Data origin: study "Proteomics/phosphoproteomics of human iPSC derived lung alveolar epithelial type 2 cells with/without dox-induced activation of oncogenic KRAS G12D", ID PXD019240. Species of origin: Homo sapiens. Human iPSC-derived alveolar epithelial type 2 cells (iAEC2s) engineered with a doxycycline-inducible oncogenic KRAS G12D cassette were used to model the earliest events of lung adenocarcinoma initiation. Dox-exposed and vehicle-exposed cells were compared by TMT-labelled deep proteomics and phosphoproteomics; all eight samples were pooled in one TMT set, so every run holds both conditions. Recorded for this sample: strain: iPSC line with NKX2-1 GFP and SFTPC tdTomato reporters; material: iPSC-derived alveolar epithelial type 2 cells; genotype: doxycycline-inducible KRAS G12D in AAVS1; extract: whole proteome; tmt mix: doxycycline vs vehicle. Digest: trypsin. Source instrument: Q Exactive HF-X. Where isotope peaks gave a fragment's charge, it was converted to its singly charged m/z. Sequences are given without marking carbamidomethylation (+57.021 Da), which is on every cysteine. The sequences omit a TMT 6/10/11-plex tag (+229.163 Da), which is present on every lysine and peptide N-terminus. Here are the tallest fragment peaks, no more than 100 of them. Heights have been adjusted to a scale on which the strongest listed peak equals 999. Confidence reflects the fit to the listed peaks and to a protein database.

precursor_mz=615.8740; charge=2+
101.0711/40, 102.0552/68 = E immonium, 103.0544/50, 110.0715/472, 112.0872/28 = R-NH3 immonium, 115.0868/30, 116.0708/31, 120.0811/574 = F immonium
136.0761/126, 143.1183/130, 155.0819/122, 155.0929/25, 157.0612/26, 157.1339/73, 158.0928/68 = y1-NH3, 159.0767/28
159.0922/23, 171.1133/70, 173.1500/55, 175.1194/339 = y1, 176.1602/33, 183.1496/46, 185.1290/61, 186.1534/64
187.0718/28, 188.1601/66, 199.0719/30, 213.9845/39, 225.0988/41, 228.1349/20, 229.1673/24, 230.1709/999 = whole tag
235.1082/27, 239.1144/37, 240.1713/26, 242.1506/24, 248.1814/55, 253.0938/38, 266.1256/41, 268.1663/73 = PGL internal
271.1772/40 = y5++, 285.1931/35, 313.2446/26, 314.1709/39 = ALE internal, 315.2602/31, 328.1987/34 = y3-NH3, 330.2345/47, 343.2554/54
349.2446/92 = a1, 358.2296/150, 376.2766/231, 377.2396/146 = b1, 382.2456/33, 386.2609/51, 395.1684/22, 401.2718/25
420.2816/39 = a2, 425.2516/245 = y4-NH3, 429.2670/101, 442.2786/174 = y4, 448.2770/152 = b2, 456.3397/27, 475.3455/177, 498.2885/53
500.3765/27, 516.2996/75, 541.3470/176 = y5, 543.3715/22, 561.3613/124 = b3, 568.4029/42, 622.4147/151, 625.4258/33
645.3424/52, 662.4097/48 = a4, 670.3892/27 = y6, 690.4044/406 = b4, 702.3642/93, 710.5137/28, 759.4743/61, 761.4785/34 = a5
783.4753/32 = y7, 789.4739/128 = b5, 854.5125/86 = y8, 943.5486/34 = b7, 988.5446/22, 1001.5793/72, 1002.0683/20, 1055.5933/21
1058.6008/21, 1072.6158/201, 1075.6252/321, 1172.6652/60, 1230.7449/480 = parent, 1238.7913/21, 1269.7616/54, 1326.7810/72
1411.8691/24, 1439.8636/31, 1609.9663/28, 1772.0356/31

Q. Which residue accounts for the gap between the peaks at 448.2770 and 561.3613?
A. Between the peaks lies a gap of 113.0843, matching leucine or isoleucine (L/I), for which the residue mass is 113.0841.

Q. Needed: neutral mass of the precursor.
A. Neutral mass: 1229.733 Da; formula: (m/z − 1.00728) × 2.

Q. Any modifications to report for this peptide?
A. No, there is none to report.

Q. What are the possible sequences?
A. FALEVPGLR
Reliability: confident, 99%

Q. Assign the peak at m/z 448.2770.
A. Assignment for m/z 448.2770: b2, i.e. the first 2 residues (FA), charge 1+.

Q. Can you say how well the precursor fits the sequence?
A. The error is 0.0 ppm relative to the theoretical m/z of 615.8740.

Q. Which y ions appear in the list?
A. y1, y4, y5, y6, y7 and y8.

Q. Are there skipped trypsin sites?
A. It has none.